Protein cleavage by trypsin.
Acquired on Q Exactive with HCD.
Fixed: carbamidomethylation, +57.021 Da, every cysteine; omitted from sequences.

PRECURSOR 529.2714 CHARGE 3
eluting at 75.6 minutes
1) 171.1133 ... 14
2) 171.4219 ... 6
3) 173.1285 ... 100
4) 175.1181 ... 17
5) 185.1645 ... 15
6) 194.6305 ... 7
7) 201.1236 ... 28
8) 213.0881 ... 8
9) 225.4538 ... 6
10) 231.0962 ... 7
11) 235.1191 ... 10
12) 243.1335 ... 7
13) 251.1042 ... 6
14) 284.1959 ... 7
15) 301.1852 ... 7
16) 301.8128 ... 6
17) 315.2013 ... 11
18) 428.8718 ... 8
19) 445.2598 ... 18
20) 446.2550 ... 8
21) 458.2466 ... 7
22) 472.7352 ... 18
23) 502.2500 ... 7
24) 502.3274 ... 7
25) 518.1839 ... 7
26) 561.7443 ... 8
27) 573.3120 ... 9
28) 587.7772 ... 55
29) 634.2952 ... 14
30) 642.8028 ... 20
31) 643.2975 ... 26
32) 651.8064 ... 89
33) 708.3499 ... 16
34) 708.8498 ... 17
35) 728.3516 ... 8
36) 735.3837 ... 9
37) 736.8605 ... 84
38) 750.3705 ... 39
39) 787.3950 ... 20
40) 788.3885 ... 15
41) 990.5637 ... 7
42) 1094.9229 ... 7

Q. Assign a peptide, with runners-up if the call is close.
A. LGIQTESSYRFER (confident)

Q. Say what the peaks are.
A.
- 175.1181: y1 +R
- 472.7352: y7²⁺
- 587.7772: y9²⁺ +TE
- 651.8064: y10²⁺ +Q
- 708.3499: y11²⁺ +I
- 736.8605: y12²⁺ +G
- 171.1133: b2 +LG
- 284.1959: b3 +I
- 642.8028: y10-H2O²⁺
- 643.2975: y10-NH3²⁺
- 728.3516: y12-NH3²⁺
- 213.0881: internal-TE-H2O
- 231.0962: internal-TE
- 251.1042: internal-SY
- 708.8498: y11²⁺ iso1

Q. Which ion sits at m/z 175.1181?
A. Assignment for m/z 175.1181: y1, i.e. the last residue (R), charge 1+.

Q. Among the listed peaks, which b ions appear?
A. b2 and b3.

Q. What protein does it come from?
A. Phenylalanine--tRNA ligase beta subunit (pheT, O67620), residues 345 to 357.

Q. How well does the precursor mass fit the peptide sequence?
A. By calculation the m/z is 529.2705, which means an error of +1.7 ppm.